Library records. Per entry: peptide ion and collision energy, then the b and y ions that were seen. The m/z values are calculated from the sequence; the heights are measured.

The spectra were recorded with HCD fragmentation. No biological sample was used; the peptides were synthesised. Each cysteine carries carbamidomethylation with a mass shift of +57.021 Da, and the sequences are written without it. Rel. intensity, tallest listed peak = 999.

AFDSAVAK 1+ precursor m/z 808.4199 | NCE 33
147.113,280 y1
218.150,659 y2
219.113,330 b2
317.218,739 y3
334.140,519 b3
388.255,280 y4
421.172,480 b4
475.287,509 y5
492.209,999 b5
590.314,220 y6
591.277,400 b6
662.314,80 b7
737.383,50 y7

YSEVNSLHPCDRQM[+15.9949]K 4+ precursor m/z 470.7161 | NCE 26
251.103,212 b2
289.658,15 y4++
363.164,45 y8+++
429.869,61 y10+++
467.884,166 y11+++
475.713,484 y7++
500.906,257 y12+++
543.921,212 y13+++
544.242,409 y8++
572.931,515 y14+++
600.784,121 y9++
644.300,363 y10++
701.322,863 y11++
750.856,999 y12++
815.377,15 y13++
950.418,151 y7

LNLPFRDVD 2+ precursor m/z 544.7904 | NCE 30
134.045,90 y1
228.134,809 b2
341.218,90 b3
374.685,130 y6++
431.227,60 y7++
504.241,30 y4
651.310,70 y5
748.362,999 y6
856.468,40 b7
861.446,240 y7
975.489,80 y8

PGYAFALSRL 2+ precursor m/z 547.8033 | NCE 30
155.081,659 b2
318.145,669 b3
375.235,140 y3
389.182,440 b4
482.256,60 b9++
488.319,300 y4
536.250,90 b5
559.356,669 y5
607.287,80 b6
706.425,999 y6
777.462,689 y7
940.525,410 y8
997.547,849 y9